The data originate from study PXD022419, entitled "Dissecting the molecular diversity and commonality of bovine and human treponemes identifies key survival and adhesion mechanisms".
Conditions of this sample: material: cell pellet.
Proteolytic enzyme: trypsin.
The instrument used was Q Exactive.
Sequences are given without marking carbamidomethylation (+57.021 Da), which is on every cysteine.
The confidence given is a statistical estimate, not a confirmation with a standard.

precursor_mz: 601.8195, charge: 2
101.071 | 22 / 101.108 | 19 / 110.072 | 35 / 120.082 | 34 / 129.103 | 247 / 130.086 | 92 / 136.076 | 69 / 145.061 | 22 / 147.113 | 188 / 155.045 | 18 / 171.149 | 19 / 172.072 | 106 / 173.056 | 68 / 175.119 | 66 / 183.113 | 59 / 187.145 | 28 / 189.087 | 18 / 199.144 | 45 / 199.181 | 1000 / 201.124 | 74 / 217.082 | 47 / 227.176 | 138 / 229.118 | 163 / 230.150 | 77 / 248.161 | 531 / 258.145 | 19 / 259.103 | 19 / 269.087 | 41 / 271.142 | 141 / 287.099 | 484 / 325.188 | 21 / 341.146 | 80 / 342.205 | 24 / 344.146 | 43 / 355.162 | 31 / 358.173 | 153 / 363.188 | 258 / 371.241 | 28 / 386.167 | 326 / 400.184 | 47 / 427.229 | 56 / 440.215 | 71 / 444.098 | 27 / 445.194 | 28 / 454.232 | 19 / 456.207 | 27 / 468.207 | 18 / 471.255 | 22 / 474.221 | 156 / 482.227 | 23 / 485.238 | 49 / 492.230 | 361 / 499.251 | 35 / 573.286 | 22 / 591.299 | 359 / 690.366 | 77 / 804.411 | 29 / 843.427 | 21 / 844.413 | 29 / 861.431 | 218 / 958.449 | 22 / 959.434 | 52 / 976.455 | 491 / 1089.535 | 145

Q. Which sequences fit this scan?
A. ILDGNVVEDTK (almost certain, 99%)

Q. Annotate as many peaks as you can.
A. imm K at 101.108; y1-H2O at 129.103; y1-NH3 at 130.086; internal DG-CO at 145.061; y1 at 147.113; internal VV-CO at 171.149; internal GN at 172.072; internal DG at 173.056; internal DT-CO at 189.087; internal VV at 199.144; a2 at 199.181; internal LD-CO at 201.124; internal DT at 217.082; b2 at 227.176; internal LD at 229.118; y2-H2O at 230.150; y2 at 248.161; internal GNV at 271.142; internal DGN at 287.099; b3 at 342.205; internal VED at 344.146; y3 at 363.188; internal DGNV at 386.167; internal LDGN at 400.184; internal VEDT at 445.194; y4-H2O at 474.221; y4 at 492.230; y5-H2O at 573.286; y5 at 591.299; y6 at 690.366; y7 at 804.411; y8-H2O at 843.427; y8-NH3 at 844.413; y8 at 861.431; y9-H2O at 958.449; y9-NH3 at 959.434; y9 at 976.455; y10 at 1089.535